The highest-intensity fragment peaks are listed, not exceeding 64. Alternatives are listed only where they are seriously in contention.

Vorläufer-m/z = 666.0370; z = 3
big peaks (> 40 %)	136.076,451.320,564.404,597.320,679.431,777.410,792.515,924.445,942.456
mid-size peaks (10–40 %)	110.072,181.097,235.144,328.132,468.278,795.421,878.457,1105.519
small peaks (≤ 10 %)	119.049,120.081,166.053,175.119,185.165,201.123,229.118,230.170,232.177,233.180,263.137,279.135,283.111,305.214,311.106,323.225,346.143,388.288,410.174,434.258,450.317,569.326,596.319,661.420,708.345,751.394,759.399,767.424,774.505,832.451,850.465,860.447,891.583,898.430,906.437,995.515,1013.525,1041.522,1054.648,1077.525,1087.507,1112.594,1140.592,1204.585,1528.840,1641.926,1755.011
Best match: (+304.21)-YEPTM(+15.99)YVLDIK(+304.21)
Match confidence: firm
Not ruled out: none found
Modifications: a TMTpro tag on the N-terminus, oxidation on M5 and a TMTpro tag on K11
Molecular formula: C80[13C]14H148N14[15N]4O26S
Mass error: +0.4 ppm
Share of listed intensity explained: 84%
Cleavages seen: 9 of 10
Neutral mass: 1995.089 Da
Ion assignments:
136.076	Imm-Y
201.123	LD-CO internal
229.118	LD internal
235.144	YV-CO internal
263.137	YV internal
283.111	M(+15.99)Y-CO internal
305.214	cleaved tag
311.106	M(+15.99)Y internal
328.132	PTM(+15.99)-H2O internal
346.143	PTM(+15.99) internal
410.174	M(+15.99)YV internal
451.320	y1+
468.278	b1+
564.404	y2+
569.326	a2+
597.320	b2+
661.420	y3-H2O+
679.431	y3+
767.424	a4+
774.505	y4-H2O+
777.410	b4-H2O+
792.515	y4+
795.421	b4+
878.457	b5-CH4SO+
891.583	y5+
924.445	b5-H2O+
942.456	b5+
1041.522	b6-CH4SO+
1054.648	y6+
1077.525	a6+
1087.507	b6-H2O+
1105.519	b6+
1140.592	b7-CH4SO+
1204.585	b7+

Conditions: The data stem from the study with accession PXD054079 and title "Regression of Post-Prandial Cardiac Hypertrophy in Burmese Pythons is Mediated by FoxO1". The sample derives from Python bivittatus. Proteins were digested with trypsin. The spectra were recorded on Q Exactive HF-X. Peaks come from MaxQuant's processed lists, in which most multiply charged fragments are given as 1+.